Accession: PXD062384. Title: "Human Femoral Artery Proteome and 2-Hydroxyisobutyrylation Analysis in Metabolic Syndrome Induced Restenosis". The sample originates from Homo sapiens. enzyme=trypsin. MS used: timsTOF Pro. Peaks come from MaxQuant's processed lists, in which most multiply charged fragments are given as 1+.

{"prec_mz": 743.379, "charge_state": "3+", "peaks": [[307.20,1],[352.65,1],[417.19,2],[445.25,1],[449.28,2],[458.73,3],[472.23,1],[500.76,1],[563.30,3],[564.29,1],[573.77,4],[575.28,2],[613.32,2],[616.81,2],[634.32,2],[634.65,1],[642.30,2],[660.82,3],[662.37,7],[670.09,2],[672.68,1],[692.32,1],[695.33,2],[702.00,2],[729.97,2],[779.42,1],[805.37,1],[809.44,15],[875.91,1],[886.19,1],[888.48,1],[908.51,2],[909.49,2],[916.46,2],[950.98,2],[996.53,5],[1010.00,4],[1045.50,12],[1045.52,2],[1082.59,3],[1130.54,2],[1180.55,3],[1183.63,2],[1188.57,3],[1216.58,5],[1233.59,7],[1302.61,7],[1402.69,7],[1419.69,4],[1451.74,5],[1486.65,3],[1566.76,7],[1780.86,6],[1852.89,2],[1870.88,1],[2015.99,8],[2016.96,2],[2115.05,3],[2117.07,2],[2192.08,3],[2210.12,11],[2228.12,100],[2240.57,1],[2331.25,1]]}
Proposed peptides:
1. (fo)-LVSNHSLHETSSVFVDSLTK | 0.50
2. LVS(fo)NHSLHETSSVFVDSLTK | 0.35
Source protein: Filamin-A (FLNA, P21333)
Position in protein: 2521-2540
Protein's organism: Homo sapiens
Observed mass: 2227.115 Da
Peak assignments (top candidate): 2228.12 = p; 809.44 = y7; 1045.50 = b9; 1402.69 = b13-NH3; 1302.61 = b12-H2O; 1233.59 = b11; 1566.76 = b14; 662.37 = y6; 1780.86 = b16; 1216.58 = b11-NH3; 1419.69 = b13; 573.77 = b10++; 660.82 = b12++; 1082.59 = y10; 563.30 = y5; 458.73 = b8++; 1183.63 = y11; 634.32 = y17+++; 916.46 = b8; 908.51 = y8; 950.98 = y17++; 779.42 = b7